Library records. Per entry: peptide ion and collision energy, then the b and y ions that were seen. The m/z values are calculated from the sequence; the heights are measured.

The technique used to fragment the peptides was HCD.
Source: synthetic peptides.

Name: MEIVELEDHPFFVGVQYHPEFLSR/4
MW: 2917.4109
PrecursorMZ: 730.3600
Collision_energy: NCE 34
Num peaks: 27
175.119 16 y1
261.090 89 b2
262.151 3 y2
374.174 20 b3
374.703 4 y6^2
443.233 9 y7^2
522.303 11 y4
651.346 4 y5
666.838 8 y11^2
716.373 6 y12^2
735.357 3 y18^3
748.399 100 y6
773.052 8 y19^3
789.907 5 y13^2
816.066 9 y20^3
849.089 17 y21^3
885.458 30 y7
886.783 4 y22^3
911.967 19 y15^2
980.497 4 y16^2
1048.521 20 y8
1102.532 5 y18^2
1176.580 10 y9
1223.595 5 y20^2
1275.648 5 y10
1332.670 17 y11
1725.875 4 y14

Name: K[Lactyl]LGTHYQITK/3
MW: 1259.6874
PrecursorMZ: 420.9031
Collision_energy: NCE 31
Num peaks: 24
147.113 84 y1
248.160 31 y2
305.171 11 b5^2
314.207 7 b2
326.687 2 y5^2
361.245 8 y3
386.703 7 b6^2
395.216 42 y6^2
445.740 13 y7^2
450.732 19 b7^2
472.277 9 b4
474.251 100 y8^2
489.303 9 y4
507.274 7 b8^2
530.793 54 y9^2
557.798 1 b9^2
609.336 7 b5
652.366 35 y5
772.399 3 b6
789.425 10 y6
890.473 1 y7
900.457 8 b7
947.495 2 y8
1013.541 2 b8

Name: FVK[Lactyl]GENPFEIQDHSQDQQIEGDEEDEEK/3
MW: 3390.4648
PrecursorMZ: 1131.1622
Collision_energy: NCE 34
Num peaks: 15
147.113 37 y1
247.144 33 b2
276.155 48 y2
405.198 22 y3
447.260 66 b3
504.282 12 b4
520.225 69 y4
633.324 9 b5
649.268 30 y5
778.310 54 y6
893.337 19 y7
950.359 100 y8
1079.401 94 y9
1192.485 53 y10
1778.720 16 y15

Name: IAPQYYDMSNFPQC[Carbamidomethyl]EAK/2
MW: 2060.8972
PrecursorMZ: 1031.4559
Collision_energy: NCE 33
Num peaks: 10
147.113 13 y1
218.150 13 y2
507.223 19 y4
732.334 100 y6
879.403 18 y7
993.446 9 y8
1080.478 24 y9
1211.518 22 y10
1326.545 18 y11
1489.609 15 y12

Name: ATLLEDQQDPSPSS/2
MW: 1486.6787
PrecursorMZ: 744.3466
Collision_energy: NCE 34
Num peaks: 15
106.050 1 y1
173.092 4 b2
193.082 10 y2
286.176 14 b3
290.135 100 y3
377.167 9 y4
399.260 8 b4
474.219 17 y5
528.303 5 b5
589.246 5 y6
643.330 4 b6
771.388 4 b7
899.447 4 b8
1014.474 7 b9
1198.559 2 b11

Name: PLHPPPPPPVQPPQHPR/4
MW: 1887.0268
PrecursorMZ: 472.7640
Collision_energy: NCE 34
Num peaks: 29
175.119 6 y1
223.132 6 b4^2
271.658 47 b5^2
272.172 8 y2
317.675 5 y5^2
320.179 52 y8^3
320.184 52 b6^2
348.203 15 b3
366.201 21 y6^2
368.711 25 b7^2
384.881 3 y10^3
409.231 5 y3
417.232 8 y11^3
417.237 8 b8^2
430.230 2 y7^2
445.256 31 b4
528.291 12 y9^2
537.289 4 y4
542.309 34 b5
576.817 58 y10^2
625.344 9 y11^2
634.342 23 y5
639.361 8 b6
731.395 100 y6
736.414 2 b7
859.453 18 y7
958.522 8 y8
1055.574 14 y9
1152.627 3 y10

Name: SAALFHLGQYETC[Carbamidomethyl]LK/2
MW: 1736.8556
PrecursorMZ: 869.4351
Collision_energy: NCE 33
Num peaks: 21
147.113 65 y1
159.076 27 b2
230.114 79 b3
260.197 21 y2
343.198 30 b4
420.228 18 y3
521.275 32 y4
624.806 27 y10^2
627.325 35 b6
650.318 13 y5
740.409 20 b7
754.882 11 y12^2
797.430 10 b8
813.381 23 y6
925.489 16 b9
998.461 100 y8
1088.552 10 b10
1111.545 54 y9
1217.595 16 b11
1248.604 47 y10
1395.673 21 y11

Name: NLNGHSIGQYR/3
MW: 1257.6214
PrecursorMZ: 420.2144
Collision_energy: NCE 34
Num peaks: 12
175.119 48 y1
228.134 5 b2
338.182 24 y2
430.722 16 y7^2
459.233 4 y8^2
466.241 16 y3
516.255 9 y9^2
523.262 98 y4
636.346 41 y5
723.378 100 y6
860.437 7 y7
917.459 3 y8

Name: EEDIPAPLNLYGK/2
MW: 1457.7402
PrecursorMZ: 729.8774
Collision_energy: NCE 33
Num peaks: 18
147.113 4 y1
204.134 4 y2
259.092 8 b2
367.198 9 y3
374.119 39 b3
402.734 7 y7^2
480.282 6 y4
486.779 4 y9^2
487.203 1 b4
584.256 1 b5
594.325 12 y5
655.293 1 b6
707.409 4 y6
804.461 61 y7
875.499 11 y8
972.551 100 y9
1085.635 2 y10
1200.662 2 y11

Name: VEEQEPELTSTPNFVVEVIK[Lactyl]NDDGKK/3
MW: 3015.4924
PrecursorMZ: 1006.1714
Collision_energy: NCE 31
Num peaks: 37
147.113 12 y1
229.118 61 b2
275.208 1 y2
332.229 28 y3
358.161 26 b3
438.725 3 y7^2
447.256 35 y4
486.219 34 b4
495.267 2 y8^2
562.283 8 y5
609.322 6 y10^2
615.262 56 b5
658.856 9 y11^2
676.326 14 y6
838.946 2 y14^2
841.357 1 b7
876.442 22 y7
887.473 35 y15^2
937.997 6 y16^2
954.441 6 b8
981.513 13 y17^2
989.526 30 y8
1032.036 19 y18^2
1055.489 3 b9
1088.578 18 y19^2
1088.595 18 y9
1142.521 1 b10
1201.626 100 y21^2
1217.637 17 y10
1243.569 1 b11
1266.147 7 y22^2
1316.706 19 y11
1394.698 4 y24^2
1415.774 10 y12
1562.842 5 y13
1773.938 20 y15
1874.986 1 y16